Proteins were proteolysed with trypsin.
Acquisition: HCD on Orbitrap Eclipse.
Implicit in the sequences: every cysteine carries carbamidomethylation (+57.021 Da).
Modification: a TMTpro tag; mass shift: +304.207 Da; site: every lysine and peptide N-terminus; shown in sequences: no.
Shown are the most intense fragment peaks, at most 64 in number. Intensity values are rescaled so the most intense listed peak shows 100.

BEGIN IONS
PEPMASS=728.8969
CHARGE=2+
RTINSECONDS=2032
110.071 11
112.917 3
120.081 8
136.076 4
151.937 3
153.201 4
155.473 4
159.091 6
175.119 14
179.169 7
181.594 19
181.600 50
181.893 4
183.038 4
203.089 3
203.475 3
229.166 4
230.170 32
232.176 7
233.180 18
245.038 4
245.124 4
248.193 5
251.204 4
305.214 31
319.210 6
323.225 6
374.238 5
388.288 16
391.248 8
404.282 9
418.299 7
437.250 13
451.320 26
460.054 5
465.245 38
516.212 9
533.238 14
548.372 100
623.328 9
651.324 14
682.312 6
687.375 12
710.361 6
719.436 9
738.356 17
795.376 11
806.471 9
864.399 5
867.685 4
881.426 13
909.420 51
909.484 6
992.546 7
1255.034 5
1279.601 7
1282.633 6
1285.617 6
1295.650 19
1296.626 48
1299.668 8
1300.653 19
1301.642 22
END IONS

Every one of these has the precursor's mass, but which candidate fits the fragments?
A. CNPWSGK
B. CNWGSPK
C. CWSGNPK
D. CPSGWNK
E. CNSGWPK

C
Matched b and y fragment ions: 3 for A, 5 for B, 10 for C, 3 for D and 5 for E.

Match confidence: 0.99
Matched peaks:
159.09: imm. W
305.21: intact tag
437.25: a1
451.32: y1
465.25: b1
548.37: y2
623.33: a2
651.32: b2
710.36: a3
719.44: y4
738.36: b3
795.38: b4
806.47: y5
881.43: a5
909.42: b5
992.55: y6